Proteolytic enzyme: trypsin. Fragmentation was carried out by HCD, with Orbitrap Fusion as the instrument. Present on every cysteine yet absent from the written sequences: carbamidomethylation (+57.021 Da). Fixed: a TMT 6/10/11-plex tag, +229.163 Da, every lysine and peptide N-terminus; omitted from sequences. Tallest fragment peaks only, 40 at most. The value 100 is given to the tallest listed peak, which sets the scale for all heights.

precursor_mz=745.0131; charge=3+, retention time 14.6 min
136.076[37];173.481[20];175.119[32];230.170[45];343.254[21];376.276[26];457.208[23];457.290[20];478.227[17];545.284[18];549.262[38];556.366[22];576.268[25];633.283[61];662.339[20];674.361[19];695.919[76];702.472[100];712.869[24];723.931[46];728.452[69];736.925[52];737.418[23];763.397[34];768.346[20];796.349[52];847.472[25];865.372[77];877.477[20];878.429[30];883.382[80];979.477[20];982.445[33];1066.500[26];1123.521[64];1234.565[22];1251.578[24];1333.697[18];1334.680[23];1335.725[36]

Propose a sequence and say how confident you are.
1) ACDGYSVQGSTDTLATSDR [0.99]

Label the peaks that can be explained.
883.382 = b6+, 865.372 = b6-H2O+, 1123.521 = y11+, 633.283 = b4+, 796.349 = b5+, 230.170 = tag ion, 549.262 = y5+, 136.076 = imm Y, 763.397 = y7+, 982.445 = b7+, 175.119 = y1+, 878.429 = y8+, 1066.500 = y10+, 576.268 = b3+, 1251.578 = y12+, 1234.565 = y12-NH3+, 662.339 = y6+, 979.477 = y9+, 478.227 = y4+